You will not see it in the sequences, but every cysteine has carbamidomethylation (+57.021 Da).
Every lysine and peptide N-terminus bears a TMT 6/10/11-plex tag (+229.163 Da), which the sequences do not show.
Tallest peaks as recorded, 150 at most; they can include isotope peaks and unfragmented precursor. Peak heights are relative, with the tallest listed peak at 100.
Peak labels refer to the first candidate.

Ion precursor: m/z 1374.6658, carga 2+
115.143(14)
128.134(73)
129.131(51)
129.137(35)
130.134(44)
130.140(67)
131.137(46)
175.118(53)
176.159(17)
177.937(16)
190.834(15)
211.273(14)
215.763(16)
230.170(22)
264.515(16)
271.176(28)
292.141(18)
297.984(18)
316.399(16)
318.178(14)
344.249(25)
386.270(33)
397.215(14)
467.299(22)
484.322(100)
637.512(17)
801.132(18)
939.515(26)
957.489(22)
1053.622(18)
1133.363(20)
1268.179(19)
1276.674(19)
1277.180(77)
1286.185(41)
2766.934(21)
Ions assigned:
175.118	y1
484.322	y4
939.515	y9
386.270	b1
271.176	y2-17
467.299	y4-17
957.489	b8-98
230.170	cleaved tag
128.134	reporter ion
129.131	reporter ion
129.137	reporter ion
130.134	reporter ion
130.140	reporter ion
131.137	reporter ion
What it could be:
- RGS(+79.97)SGSVDET(+79.97)LFALPAASEPVIR | less likely, 20%
- RGSSGS(+79.97)VDET(+79.97)LFALPAASEPVIR | less likely, 15%
- RGSS(+79.97)GSVDET(+79.97)LFALPAASEPVIR | less likely, 15%
Too few site-determining ions to place the modification firmly.
Precursor neutral mass: 2747.317 Da

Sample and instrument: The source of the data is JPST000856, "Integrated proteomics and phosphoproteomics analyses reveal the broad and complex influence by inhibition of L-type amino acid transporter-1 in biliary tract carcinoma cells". Material from Homo sapiens was analysed. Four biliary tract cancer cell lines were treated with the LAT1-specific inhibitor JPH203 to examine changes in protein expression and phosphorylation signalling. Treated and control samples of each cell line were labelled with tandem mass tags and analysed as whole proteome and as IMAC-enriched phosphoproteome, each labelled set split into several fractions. Sample conditions: strain: KKU-213; material: biliary tract cancer cells; extract: IMAC phosphopeptide enrichment. The peptides result from digestion with trypsin. Data were collected on Q Exactive.